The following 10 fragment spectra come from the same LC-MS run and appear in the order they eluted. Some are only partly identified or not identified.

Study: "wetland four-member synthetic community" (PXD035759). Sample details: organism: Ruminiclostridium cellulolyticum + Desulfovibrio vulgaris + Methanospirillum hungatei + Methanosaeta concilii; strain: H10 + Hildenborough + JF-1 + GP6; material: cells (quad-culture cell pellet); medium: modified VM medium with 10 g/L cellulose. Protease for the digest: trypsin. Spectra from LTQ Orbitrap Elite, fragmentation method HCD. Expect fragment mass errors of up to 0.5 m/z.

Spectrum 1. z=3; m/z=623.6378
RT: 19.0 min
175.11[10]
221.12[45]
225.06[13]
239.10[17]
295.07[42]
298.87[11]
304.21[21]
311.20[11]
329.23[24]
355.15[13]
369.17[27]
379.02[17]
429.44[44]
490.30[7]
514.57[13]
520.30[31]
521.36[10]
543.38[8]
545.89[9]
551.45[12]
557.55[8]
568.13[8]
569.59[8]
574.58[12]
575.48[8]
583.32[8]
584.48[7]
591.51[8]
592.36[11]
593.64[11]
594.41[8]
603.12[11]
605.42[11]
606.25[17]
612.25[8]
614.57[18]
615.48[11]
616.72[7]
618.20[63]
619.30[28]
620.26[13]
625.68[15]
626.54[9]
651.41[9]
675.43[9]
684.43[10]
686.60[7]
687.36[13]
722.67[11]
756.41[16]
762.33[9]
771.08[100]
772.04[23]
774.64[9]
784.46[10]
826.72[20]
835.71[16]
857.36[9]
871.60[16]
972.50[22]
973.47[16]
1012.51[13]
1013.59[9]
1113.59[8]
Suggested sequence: KAEPAAN[+0.9840]TIDTHVSEER
Conf.: fairly high, 95%
Chemical formula: C77H125N23O31
Cleavages seen: 12 of 16
Peak labels: y14++ = 771.08 | y7++ = 429.44 | y4+ = 520.30 | y5+ = 619.30 | b3+ = 329.23 | y8+ = 972.50 | y2+ = 304.21 | y15++ = 835.71 | y8+ 13C = 973.47 | y6+ = 756.41 | b10+ = 1012.51 | y5+ 13C = 620.26 | y14+++ = 514.57 | b3-H2O+ = 311.20 | y13++ = 722.67 | b8+ = 784.46 | y4+ 13C = 521.36 | y1+ = 175.11 | b13++ = 675.43 | b15-H2O++ = 774.64 | y7+ = 857.36 | b10+ 13C = 1013.59 | y11++ = 651.41 | y9++ = 543.38 | b11+ = 1113.59

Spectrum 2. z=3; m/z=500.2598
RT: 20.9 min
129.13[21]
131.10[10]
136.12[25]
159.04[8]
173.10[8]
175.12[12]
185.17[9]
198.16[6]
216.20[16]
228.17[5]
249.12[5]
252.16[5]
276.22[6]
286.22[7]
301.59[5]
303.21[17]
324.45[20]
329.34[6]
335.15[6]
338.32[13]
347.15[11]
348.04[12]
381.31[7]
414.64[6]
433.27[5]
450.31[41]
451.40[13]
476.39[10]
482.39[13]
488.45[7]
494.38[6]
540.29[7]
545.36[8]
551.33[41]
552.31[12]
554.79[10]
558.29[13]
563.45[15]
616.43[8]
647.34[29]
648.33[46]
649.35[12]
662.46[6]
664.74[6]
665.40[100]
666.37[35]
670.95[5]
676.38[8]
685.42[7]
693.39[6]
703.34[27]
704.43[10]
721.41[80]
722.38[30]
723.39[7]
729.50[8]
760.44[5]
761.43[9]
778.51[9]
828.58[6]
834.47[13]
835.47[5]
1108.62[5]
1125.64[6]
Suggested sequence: GTSKPSYINTFQR
Conf.: high, 99%
Chemical formula: C66H103N19O21
Cleavages seen: 9 of 12
Peak labels: y5+ = 665.40 | b7+ or y12++ = 721.41 | y5-NH3+ = 648.33 | y3+ = 450.31 | y4+ = 551.33 | y5+ 13C = 666.37 | y5-H2O+ = 647.34 | b7-H2O+ = 703.34 | immonium Y = 136.12 | y2+ = 303.21 | y9++ = 563.45 | b6+ = 558.29 | y3+ 13C = 451.40 | b8+ = 834.47 | y5-NH3+ 13C = 649.35 | y1+ = 175.12 | y4+ 13C = 552.31 | a2+ = 131.10 | b7-H2O+ 13C = 704.43 | y6+ = 778.51 | y6-NH3+ = 761.43 | b2+ = 159.04 | b6-H2O+ = 540.29 | y2-NH3+ = 286.22 | prec-H2O+++ = 494.38 | y4++ = 276.22 | y9+ = 1125.64 | y11++ = 670.95 | y6-H2O+ = 760.44 | b3-H2O+ = 228.17 | y9-NH3+ = 1108.62 | b8+ 13C = 835.47 | y3-NH3+ = 433.27

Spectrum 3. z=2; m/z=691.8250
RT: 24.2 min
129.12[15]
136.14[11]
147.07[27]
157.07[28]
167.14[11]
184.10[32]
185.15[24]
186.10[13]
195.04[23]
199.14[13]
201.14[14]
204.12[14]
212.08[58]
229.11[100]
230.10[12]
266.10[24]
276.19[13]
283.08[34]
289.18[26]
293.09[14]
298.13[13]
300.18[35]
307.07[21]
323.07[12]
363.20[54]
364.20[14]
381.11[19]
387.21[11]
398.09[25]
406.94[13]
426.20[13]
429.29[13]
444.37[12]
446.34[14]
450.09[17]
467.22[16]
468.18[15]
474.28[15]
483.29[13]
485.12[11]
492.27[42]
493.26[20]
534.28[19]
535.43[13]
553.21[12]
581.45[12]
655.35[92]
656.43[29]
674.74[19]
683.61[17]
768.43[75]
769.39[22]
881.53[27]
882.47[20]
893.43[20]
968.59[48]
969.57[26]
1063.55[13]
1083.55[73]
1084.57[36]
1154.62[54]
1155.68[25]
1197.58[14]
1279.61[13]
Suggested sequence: NNADSLIYQ[+0.9840]SEK
Conf.: high, 98%
Chemical formula: C58H91N15O24
Cleavages seen: 10 of 11
Peak labels: b2+ = 229.11 | y5+ = 655.35 | y6+ = 768.43 | y9+ = 1083.55 | b2-NH3+ = 212.08 | y3+ = 363.20 | y10+ = 1154.62 | y8+ = 968.59 | y4+ = 492.27 | y9+ 13C = 1084.57 | b3+ = 300.18 | b3-NH3+ = 283.08 | y5+ 13C = 656.43 | y7+ = 881.53 | y1+ = 147.07 | y8+ 13C = 969.57 | b4-NH3+ = 398.09 | y10+ 13C = 1155.68 | y6+ 13C = 769.39 | a5+ or y4-H2O+ = 474.28 | y1-H2O+ = 129.12 | a2+ = 201.14 | y3+ 13C = 364.20 | y2+ = 276.19 | immonium Y = 136.14 | a4+ = 387.21 | b5-NH3+ or y8++ = 485.12

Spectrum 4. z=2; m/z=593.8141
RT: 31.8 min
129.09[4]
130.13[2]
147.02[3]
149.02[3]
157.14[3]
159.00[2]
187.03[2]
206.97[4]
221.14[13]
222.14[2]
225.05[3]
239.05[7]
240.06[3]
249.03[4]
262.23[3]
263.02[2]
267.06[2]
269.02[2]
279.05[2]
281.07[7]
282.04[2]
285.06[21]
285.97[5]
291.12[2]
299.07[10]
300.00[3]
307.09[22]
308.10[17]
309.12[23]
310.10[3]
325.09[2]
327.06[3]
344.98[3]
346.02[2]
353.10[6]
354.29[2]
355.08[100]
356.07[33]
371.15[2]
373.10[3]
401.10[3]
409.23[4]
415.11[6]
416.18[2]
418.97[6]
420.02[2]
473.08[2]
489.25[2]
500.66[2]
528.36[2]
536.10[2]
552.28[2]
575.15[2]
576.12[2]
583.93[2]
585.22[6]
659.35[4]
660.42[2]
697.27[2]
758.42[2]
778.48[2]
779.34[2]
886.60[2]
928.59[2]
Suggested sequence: DANKVHIFDK
Conf.: fairly high, 90%
Chemical formula: C53H83N15O16
Cleavages seen: 5 of 9
Peak labels: y1-H2O+ = 129.09 | y5+ = 659.35 | y3+ = 409.23 | y2+ = 262.23 | y1+ = 147.02 | b7+ = 778.48 | b5+ = 528.36 | y6+ = 758.42 | y5+ 13C = 660.42

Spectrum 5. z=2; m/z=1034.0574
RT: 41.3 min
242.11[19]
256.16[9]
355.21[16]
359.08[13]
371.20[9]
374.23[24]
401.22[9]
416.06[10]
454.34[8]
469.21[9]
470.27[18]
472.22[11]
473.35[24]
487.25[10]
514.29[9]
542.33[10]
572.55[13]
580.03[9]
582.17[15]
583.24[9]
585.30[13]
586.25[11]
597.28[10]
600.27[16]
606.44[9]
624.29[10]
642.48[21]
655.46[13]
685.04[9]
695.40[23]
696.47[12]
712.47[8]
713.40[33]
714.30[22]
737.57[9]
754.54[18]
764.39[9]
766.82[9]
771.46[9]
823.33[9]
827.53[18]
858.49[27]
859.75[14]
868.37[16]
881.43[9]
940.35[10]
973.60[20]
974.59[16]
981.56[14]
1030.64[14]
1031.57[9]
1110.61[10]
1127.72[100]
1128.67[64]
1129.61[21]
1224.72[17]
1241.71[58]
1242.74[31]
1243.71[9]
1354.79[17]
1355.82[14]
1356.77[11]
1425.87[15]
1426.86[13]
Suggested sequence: LLQTDAAINPGN[+0.9840]SGGALVNIK
Conf.: fairly high, 95%
Chemical formula: C89H151N25O31
Cleavages seen: 11 of 20
Peak labels: y12+ = 1127.72 | y12+ 13C = 1128.67 | y13+ = 1241.71 | b7+ = 713.40 | y13+ 13C = 1242.74 | y9+ = 858.49 | y3+ = 374.23 | y4+ = 473.35 | b7-H2O+ = 695.40 | b6+ = 642.48 | y10+ = 973.60 | y8-NH3+ = 754.54 | y13-NH3+ = 1224.72 | y14+ = 1354.79 | y10+ 13C = 974.59 | b3+ = 355.21 | y15+ = 1425.87 | y11+ = 1030.64 | y14+ 13C = 1355.82 | y15+ 13C = 1426.86 | b6-H2O+ = 624.29 | y12-NH3+ = 1110.61 | b9+ = 940.35 | y8+ = 771.46 | y11+ 13C = 1031.57

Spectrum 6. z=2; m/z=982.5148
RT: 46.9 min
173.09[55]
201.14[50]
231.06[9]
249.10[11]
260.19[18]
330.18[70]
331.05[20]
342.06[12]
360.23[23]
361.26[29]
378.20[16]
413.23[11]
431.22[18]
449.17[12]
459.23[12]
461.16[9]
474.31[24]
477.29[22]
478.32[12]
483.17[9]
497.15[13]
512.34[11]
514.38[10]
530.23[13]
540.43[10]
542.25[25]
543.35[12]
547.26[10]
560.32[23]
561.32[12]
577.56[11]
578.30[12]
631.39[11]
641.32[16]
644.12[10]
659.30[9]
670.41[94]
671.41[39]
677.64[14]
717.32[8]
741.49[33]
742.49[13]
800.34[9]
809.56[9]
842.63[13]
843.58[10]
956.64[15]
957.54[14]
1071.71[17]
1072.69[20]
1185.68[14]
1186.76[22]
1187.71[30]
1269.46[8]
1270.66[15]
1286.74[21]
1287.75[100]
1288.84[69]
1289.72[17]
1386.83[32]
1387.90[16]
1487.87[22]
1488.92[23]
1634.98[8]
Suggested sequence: TVEFTVTNDN[+0.9840]TAPVLTLK
Conf.: low, 60%
Other possibilities: TVEFTVTN[+0.9840]DNTAPVLTLK (very low, 25%)
Localization is not certain.
Peak labels, assuming the first: y12+ = 1287.75 | y6+ = 670.41 | b3+ = 330.18 | y12+ 13C = 1288.84 | a2+ = 173.09 | b2+ = 201.14 | y6+ 13C = 671.41 | y7+ = 741.49 | y13+ = 1386.83 | y3+ = 361.26 | y4+ = 474.31 | b5-H2O+ = 560.32 | y14+ 13C = 1488.92 | y11+ = 1186.76 | y14+ = 1487.87 | b4+ = 477.29 | y10+ = 1072.69 | y2+ = 260.19 | y13+ 13C = 1387.90 | y12-NH3+ = 1270.66 | y9+ = 957.54 | y7+ 13C = 742.49 | y8+ = 842.63 | b4-H2O+ = 459.23 | b5+ = 578.30 | a4+ = 449.17 | b5-H2O+ 13C = 561.32 | b6-H2O+ = 659.30 | y15+ = 1634.98

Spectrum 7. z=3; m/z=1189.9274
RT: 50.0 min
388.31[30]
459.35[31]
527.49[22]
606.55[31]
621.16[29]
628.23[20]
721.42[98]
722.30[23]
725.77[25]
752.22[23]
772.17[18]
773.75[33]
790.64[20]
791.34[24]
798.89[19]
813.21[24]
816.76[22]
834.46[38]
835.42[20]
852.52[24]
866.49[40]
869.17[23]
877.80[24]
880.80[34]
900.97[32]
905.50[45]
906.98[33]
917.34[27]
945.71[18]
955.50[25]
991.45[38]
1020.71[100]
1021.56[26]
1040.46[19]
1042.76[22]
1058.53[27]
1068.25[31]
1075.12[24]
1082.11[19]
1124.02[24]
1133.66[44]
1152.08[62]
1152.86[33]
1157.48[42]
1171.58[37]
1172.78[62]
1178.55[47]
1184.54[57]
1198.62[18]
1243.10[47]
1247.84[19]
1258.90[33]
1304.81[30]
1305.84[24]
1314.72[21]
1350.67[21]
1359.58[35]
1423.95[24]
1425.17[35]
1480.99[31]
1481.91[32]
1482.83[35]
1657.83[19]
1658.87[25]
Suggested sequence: KAILTQTTSNISLTNADM[+15.9949]NNDGNIDAIDFAQLK at M+1
Conf.: high, 98%
Chemical formula: C150H248N42O56S
Cleavages seen: 15 of 32
Peak labels: y9+ = 1020.71 | y6+ = 721.42 | y8+ = 905.50 | y10+ = 1133.66 | y18++ = 991.45 | y7+ = 834.46 | b11+ = 1171.58 | y4+ = 459.35 | y5+ = 606.55 | y3+ = 388.31 | y12+ = 1304.81 | b10+ = 1058.53 | y9+ 13C = 1021.56 | y17++ = 955.50 | b27++ = 1423.95 | y12+ 13C = 1305.84 | y6+ 13C = 722.30 | b5+ = 527.49 | y7+ 13C = 835.42 | y11+ = 1247.84 | b16+ = 1657.83 | y22++ = 1198.62

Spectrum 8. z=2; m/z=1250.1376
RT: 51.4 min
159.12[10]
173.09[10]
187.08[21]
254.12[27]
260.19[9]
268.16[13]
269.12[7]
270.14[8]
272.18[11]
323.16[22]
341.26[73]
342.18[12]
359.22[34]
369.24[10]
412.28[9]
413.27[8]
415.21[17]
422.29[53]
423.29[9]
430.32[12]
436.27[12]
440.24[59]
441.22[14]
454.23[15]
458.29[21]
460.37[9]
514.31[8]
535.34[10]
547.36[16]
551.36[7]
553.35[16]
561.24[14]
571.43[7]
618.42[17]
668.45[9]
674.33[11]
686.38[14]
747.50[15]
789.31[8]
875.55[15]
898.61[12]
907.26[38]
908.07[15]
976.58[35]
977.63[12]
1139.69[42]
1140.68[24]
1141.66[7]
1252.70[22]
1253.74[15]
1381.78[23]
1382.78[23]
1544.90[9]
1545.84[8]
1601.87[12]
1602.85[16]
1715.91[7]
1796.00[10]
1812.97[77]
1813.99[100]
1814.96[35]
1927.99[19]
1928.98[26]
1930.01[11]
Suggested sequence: ATVSVLDPNGYEIYTQEASSILK at M+1
Conf.: high, 98%
Chemical formula: C111H176N26O39
Cleavages seen: 19 of 22
Peak labels: y16+ 13C = 1813.99 | y16+ = 1812.97 | b4-H2O+ = 341.26 | b5-H2O+ = 440.24 | y10+ = 1139.69 | y16++ = 907.26 | y9+ = 976.58 | b4+ = 359.22 | b3-H2O+ = 254.12 | y17+ 13C = 1928.98 | y10+ 13C = 1140.68 | y12+ 13C = 1382.78 | y12+ = 1381.78 | y11+ = 1252.70 | b5+ = 458.29 | y17+ = 1927.99 | y6+ = 618.42 | b6-H2O+ = 553.35 | y5+ = 547.36 | y11+ 13C = 1253.74 | y7+ = 747.50 | y8+ = 875.55 | b7+ = 686.38 | b5-H2O+ 13C = 441.22 | y14+ = 1601.87 | a5+ = 430.32 | y9+ 13C = 977.63 | b3+ = 272.18 | b2+ = 173.09 | y16-NH3+ = 1796.00 | y2+ = 260.19 | b7-H2O+ = 668.45 | y4+ = 460.37 | y13+ = 1544.90 | y13+ 13C = 1545.84 | b6+ = 571.43 | y15+ = 1715.91

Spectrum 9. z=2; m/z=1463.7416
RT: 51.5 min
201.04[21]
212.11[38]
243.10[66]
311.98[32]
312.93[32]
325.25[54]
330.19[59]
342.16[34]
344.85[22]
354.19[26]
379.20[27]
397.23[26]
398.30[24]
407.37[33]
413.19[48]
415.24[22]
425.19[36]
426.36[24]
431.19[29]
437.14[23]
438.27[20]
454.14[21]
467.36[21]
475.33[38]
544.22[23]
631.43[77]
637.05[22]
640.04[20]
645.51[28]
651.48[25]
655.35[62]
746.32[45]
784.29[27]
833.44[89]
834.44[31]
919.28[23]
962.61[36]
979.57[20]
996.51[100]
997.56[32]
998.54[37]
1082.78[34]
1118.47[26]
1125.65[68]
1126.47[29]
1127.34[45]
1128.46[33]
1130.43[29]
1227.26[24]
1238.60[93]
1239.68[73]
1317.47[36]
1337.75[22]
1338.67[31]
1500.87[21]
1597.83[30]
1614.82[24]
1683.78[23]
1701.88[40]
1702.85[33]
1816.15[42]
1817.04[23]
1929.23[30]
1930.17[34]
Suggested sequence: ELSLETPNILNSNYVLEYSDGVNTIK at M+1
Conf.: high, 99%
Chemical formula: C129H205N31O46
Cleavages seen: 14 of 25
Peak labels: y9+ = 996.51 | y11+ = 1238.60 | y8+ = 833.44 | y6+ = 631.43 | y11+ 13C = 1239.68 | y10+ = 1125.65 | b2+ = 243.10 | b6-H2O+ = 655.35 | b3+ = 330.19 | y20++ = 1127.34 | y7+ = 746.32 | y15+ = 1701.88 | y4+ = 475.33 | b4-H2O+ = 425.19 | y15+ 13C = 1702.85 | y8+ 13C = 834.44 | y10+ 13C = 1126.47 | a6+ = 645.51 | y14+ = 1614.82 | y15-H2O+ = 1683.78 | a5+ = 544.22 | a4+ = 415.24 | y12+ = 1337.75 | y13+ = 1500.87 | b9-H2O+ = 979.57

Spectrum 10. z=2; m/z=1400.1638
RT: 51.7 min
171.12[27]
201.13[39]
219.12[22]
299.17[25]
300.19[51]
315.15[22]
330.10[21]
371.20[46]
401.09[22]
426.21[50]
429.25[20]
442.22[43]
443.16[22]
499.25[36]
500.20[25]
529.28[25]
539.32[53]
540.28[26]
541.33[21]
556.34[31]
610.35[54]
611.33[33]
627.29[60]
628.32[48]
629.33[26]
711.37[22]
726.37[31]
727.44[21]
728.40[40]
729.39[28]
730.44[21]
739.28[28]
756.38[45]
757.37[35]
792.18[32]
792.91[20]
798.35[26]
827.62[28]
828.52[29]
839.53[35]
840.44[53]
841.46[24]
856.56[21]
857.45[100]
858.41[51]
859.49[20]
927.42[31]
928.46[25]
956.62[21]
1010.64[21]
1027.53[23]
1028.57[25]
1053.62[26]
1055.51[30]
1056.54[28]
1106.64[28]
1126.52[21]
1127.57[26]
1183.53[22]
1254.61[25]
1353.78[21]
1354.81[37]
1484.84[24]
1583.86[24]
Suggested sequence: QGEQLAETPVETAEVAEEAQVAVEAAE at M+1
Conf.: fairly high, 85%
Chemical formula: C117H188N30O49
Cleavages seen: 8 of 26
Peak labels: b8+ = 857.45 | b6+ = 627.29 | b6-NH3+ = 610.35 | b8-NH3+ = 840.44 | b5-NH3+ = 539.32 | b8+ 13C = 858.41 | b4-NH3+ = 426.21 | b7+ = 756.38 | a7+ = 728.40 | b13+ = 1354.81 | b5+ = 556.34 | b7-NH3+ = 739.28 | y8-H2O+ = 798.35 | y11-H2O+ = 1127.57 | b10+ = 1053.62 | b8-NH3+ 13C = 841.46 | b3+ = 315.15 | y2+ = 219.12